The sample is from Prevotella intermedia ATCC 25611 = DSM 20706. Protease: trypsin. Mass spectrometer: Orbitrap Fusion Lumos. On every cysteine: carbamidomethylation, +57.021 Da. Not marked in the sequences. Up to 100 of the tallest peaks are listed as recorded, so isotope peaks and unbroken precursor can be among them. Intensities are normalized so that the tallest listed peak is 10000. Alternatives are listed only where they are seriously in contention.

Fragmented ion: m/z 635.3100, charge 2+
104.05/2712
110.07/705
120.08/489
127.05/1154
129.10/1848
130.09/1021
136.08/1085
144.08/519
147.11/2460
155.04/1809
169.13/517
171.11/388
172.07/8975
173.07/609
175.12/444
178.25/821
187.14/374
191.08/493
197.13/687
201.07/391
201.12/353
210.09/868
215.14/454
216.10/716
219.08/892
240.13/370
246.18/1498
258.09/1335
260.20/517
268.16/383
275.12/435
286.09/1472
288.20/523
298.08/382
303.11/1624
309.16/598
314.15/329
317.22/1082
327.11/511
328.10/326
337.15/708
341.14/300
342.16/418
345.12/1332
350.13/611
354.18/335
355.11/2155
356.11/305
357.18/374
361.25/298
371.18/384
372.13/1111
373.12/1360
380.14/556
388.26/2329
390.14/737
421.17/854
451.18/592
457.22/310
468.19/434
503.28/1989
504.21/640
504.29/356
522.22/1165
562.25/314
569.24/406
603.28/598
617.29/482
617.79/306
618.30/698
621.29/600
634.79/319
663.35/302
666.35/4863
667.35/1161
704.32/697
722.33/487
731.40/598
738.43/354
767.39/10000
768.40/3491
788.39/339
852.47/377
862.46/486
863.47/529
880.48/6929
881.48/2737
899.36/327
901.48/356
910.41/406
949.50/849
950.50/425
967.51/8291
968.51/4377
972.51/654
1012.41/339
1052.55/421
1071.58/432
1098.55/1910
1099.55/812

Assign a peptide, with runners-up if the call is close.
{"GNMSLTYDAAVK": 0.99}

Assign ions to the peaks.
| m/z | ion |
|---|---|
| 767.39 | y7+ |
| 172.07 | b2+ |
| 967.51 | y9+ |
| 880.48 | y8+ |
| 666.35 | y6+ |
| 968.51 | y9+ M+1 |
| 768.40 | y7+ M+1 |
| 881.48 | y8+ M+1 |
| 104.05 | imm(M) |
| 147.11 | y1+ |
| 388.26 | y4+ |
| 503.28 | y5+ |
| 1098.55 | y10+ |
| 129.10 | y1-H2O+ |
| 155.04 | b2-NH3+ |
| 303.11 | b3+ |
| 246.18 | y2+ |
| 286.09 | b3-NH3+ |
| 373.12 | b4-NH3+ |
| 667.35 | y6+ M+1 |
| 372.13 | b4-H2O+ |
| 136.08 | imm(Y) |
| 317.22 | y3+ |
| 130.09 | y1-NH3+ |
| 219.08 | MS internal |
| 421.17 | YDAA internal |
| 949.50 | y9-H2O+ |
| 1099.55 | y10+ M+1 |
| 390.14 | b4+ |
| 197.13 | LT-H2O internal |
| 350.13 | YDA internal |
| 173.07 | b2+ M+1 |
| 451.18 | TYDA internal |
| 380.14 | TYD internal |
| 863.47 | y8-H2O+ M+1 |
| 144.08 | a2+ |
| 191.08 | MS-CO internal |
| 862.46 | y8-H2O+ |
| 215.14 | LT internal |
| 275.12 | a3+ |
| 950.50 | y9-H2O+ M+1 |
| 201.07 | MS-H2O internal |
| 171.11 | AV internal |
| 357.18 | DAAV internal |
| 187.14 | LT-CO internal |
| 504.29 | y5+ M+1 |
| 201.12 | SL internal |

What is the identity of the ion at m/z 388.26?
The peak at m/z 388.26 is y4+: the last 4 residues (AAVK), charge 1+.

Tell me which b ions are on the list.
b2, b3 and b4.

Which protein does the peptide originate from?
Aerotolerance regulator BatD (CTM59_10250, A0A2M8TKN8), residues 575 to 586; it is shared, with other genes numbering 13.